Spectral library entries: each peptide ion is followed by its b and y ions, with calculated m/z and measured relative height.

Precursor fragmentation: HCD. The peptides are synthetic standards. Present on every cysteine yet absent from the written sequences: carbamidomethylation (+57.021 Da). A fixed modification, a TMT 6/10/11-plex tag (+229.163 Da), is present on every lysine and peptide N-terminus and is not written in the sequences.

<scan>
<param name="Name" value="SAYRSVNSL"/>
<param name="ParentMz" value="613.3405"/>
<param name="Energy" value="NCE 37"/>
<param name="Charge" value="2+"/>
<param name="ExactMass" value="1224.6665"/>
<mz>132.1019 219.1339 317.2022 333.1768 354.2055 388.2393 397.7216 432.2453 447.2558 504.2772 519.2773 547.7932 551.3027 675.3784 707.4038 794.4358 838.4418 893.5042 909.4789 1007.5472</mz>
<intensity>21 79 49 20 79 56 41 6 21 86 3 100 69 10 6 3 17 7 31 7</intensity>
<annotation>"y1+" "y2+" "b1+" "y3+" "b4++" "b2+" "b5++" "y4+" "b6++" "b7++" "y5+" "b8++" "b3+" "y6+" "b4+" "b5+" "y7+" "b6+" "y8+" "b7+"</annotation>
</scan>

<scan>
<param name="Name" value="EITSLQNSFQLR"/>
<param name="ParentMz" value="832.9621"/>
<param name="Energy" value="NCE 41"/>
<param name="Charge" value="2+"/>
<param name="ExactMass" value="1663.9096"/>
<mz>175.1190 288.2030 359.2128 416.2616 472.2969 563.3300 573.3445 650.3621 660.3766 764.4050 773.4606 892.4636 901.5192 1005.5476 1015.5621 1092.5796 1102.5941 1193.6273 1249.6626 1306.7114</mz>
<intensity>51 9 100 6 29 8 24 8 52 7 27 7 20 6 8 13 5 14 1 13</intensity>
<annotation>"y1+" "y2+" "b1+" "y3+" "b2+" "y4+" "b3+" "y5+" "b4+" "y6+" "b5+" "y7+" "b6+" "y8+" "b7+" "y9+" "b8+" "y10+" "b9+" "y11+"</annotation>
</scan>

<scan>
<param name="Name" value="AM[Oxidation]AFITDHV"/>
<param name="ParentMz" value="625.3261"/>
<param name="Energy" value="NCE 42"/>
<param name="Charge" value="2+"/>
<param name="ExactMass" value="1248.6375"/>
<mz>118.0863 255.1452 301.2073 370.1721 448.2427 471.2198 519.2798 666.3483 731.3723 779.4323 802.4094 880.4800 995.5070</mz>
<intensity>1 100 35 19 21 14 59 51 1 16 2 3 17</intensity>
<annotation>"y1+" "y2+" "b1+" "y3+" "b2+" "y4+" "b3+" "b4+" "y6+" "b5+" "y7+" "b6+" "b7+"</annotation>
</scan>

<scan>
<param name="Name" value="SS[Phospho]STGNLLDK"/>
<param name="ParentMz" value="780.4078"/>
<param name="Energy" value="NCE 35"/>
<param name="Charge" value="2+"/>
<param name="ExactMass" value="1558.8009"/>
<mz>317.2022 376.2757 484.2006 491.3027 571.2326 604.3867 717.4708 831.5137 843.3447 888.5352 956.4288 989.5829 1076.6149 1184.5398</mz>
<intensity>21 100 5 20 1 14 8 3 3 9 3 6 9 2</intensity>
<annotation>"b1+" "y1+" "b2+" "y2+" "b3+" "y3+" "y4+" "y5+" "b6+" "y6+" "b7+" "y7+" "y8+" "b9+"</annotation>
</scan>

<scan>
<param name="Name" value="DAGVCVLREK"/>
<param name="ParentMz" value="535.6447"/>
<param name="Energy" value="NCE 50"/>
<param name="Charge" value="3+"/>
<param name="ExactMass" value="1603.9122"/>
<mz>253.1628 345.1971 376.2757 387.7554 416.2343 437.2896 473.2557 505.3183 517.3049 550.8078 566.8391 572.3242 595.3499 630.8684 661.4194 732.3548 831.4232 944.5073 1033.6025 1260.7296</mz>
<intensity>10 56 51 2 22 2 100 32 1 2 1 65 2 11 1 31 6 2 3 1</intensity>
<annotation>"y2++" "b1+" "y1+" "y4++" "b2+" "y5++" "b3+" "y2+" "y6++" "b8++" "y7++" "b4+" "y8++" "y9++" "y3+" "b5+" "b6+" "b7+" "y6+" "y9+"</annotation>
</scan>